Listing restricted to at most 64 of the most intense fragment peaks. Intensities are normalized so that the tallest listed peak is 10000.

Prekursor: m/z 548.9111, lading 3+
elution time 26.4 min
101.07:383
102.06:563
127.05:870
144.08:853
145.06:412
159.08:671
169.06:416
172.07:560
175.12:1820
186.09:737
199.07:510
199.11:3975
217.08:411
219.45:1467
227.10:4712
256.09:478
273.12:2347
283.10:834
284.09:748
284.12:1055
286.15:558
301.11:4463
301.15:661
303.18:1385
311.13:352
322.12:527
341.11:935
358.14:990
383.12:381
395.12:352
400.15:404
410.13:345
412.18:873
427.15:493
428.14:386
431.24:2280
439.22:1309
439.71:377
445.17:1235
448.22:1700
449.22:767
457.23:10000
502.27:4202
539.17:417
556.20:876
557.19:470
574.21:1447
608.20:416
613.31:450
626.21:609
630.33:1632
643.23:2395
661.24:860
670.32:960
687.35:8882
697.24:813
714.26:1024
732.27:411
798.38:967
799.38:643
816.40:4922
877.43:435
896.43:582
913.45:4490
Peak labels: 101.07 -> imm Q, 102.06 -> imm E, 127.05 -> internal-GS-H2O, 144.08 -> a1, 145.06 -> internal-GS, 159.08 -> internal-SA, 172.07 -> b1, 175.12 -> y1, 186.09 -> internal-GQ, 199.07 -> internal-SE-H2O, 199.11 -> internal-PE-CO, 217.08 -> internal-SE, 227.10 -> internal-PE, 273.12 -> a2, 283.10 -> b2-H2O, 284.09 -> b2-NH3, 284.12 -> internal-PEG, 286.15 -> y2-NH3, 301.11 -> b2, 303.18 -> y2, 341.11 -> b3-NH3, 358.14 -> b3, 412.18 -> internal-PEGQ, 427.15 -> b4-H2O, 428.14 -> b4-NH3, 431.24 -> y3, 445.17 -> b4, 448.22 -> y8-H2O++, 457.23 -> y8++, 502.27 -> y4, 556.20 -> b5-H2O, 574.21 -> b5, 613.31 -> y5-NH3, 630.33 -> y5, 643.23 -> b6-H2O, 661.24 -> b6, 670.32 -> y6-NH3, 687.35 -> y6, 714.26 -> b7-H2O, 798.38 -> y7-H2O, 799.38 -> y7-NH3, 816.40 -> y7, 913.45 -> y8
Sequence: (cam)-NEGSESAPEGQAQQR - favoured; or NE(cam)GSESAPEGQAQQR - outside chance
Observed mass: 1643.711 Da

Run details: The sample was taken from Homo sapiens. Experimental condition: material: CD4+ T helper cells (TH0 culture); treatment: UV crosslinking; extract: oligo-dT RNA interactome capture eluate, RNase treated. Digestion was done with trypsin. Mass spectrometer: Q Exactive HF. Fragmentation method: HCD.